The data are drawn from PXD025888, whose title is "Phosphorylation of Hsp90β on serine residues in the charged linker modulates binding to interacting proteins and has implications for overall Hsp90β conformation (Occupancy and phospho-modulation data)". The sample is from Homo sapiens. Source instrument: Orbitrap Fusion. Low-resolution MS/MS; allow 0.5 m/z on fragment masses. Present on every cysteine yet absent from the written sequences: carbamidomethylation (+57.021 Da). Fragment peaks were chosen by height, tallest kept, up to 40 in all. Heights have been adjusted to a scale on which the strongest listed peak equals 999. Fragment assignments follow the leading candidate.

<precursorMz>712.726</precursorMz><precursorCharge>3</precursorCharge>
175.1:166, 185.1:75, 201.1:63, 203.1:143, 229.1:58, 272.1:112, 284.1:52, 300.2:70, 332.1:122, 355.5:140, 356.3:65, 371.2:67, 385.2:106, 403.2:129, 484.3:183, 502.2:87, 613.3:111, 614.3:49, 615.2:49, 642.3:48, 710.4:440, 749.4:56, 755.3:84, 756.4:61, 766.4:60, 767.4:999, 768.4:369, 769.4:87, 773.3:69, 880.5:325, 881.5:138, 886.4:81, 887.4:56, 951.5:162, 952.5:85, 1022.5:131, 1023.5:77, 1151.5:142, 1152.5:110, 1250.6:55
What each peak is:
ion	m/z
y2	272.1
y3	385.2
y4	484.3
y5	613.3
y6	710.4
y6^2	355.5
y7	767.4
y8	880.5
y9	951.5
y10	1022.5
y11	1151.5
y12	1250.6
b2	203.1
b3	332.1
b4	403.2
b5	502.2
b8	773.3
b9	886.4
y7-18	749.4
b8-18	755.3
a2	175.1
y5 13C	614.3
y7 13C	768.4
y8 13C	881.5
b9 13C	887.4
y9 13C	952.5
y10 13C	1023.5
y11 13C	1152.5
Shortlist:
- AMEAVLTGLVEAALGPEVLSR(+10.01) - 99%
Molecular formula: C87[13C]6H160N20[15N]4O30S | Monoisotopic mass: 2135.1536 Da | Share of listed intensity explained: 86% | Bond coverage: 16 of 20 | From protein: Telomere length regulation protein TEL2 homolog (TELO2, Q9Y4R8) | Location: 263-283 | Species: Homo sapiens | Stretches of unproven order: A1-M2, L6-G8, S20-R21